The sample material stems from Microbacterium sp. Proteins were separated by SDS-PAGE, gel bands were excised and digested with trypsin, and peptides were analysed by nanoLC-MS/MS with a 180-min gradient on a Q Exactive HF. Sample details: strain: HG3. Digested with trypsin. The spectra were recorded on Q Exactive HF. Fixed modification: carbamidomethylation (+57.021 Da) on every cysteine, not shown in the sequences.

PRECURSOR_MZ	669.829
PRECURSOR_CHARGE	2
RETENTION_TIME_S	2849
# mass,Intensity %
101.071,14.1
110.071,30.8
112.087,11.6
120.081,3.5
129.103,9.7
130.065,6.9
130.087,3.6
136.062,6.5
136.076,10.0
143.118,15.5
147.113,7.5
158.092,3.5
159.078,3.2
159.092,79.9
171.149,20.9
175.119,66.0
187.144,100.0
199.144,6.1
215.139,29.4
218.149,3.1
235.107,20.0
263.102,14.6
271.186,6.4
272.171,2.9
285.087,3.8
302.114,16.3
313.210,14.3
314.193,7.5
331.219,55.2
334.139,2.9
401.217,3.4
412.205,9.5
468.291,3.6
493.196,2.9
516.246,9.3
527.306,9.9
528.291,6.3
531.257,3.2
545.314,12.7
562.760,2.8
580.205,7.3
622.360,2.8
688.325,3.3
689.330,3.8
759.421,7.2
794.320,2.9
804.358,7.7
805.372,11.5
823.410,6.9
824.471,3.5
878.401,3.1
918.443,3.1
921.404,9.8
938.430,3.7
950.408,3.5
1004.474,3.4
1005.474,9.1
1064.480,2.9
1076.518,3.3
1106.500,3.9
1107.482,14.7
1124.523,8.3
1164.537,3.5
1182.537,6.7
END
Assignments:
175.119	y1
331.219	y2
545.314	y4
823.410	y6
412.205	y6++
938.430	y7
1124.523	y8
562.760	y8++
215.139	b2
401.217	b3
516.246	b4
1164.537	b9
158.092	y1-NH3
313.210	y2-H2O
314.193	y2-NH3
527.306	y4-H2O
528.291	y4-NH3
921.404	y7-NH3
1106.500	y8-H2O
1107.482	y8-NH3
187.144	a2
302.114	internal WD
493.196	internal DYDV
580.205	internal WDYD
112.087	imm(R-NH3)
136.076	imm(Y)
159.092	imm(W)
Interpretation: TLWDYDVDRR - secure
Elemental formula: C59H87N17O19 | Monoisotopic mass: 1337.6364 Da | Intensity explained: 66% | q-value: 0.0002 | Neutral mass: 1337.643 Da | Residues the ladder does not order: T1-L2, Y5-D6, V7-D8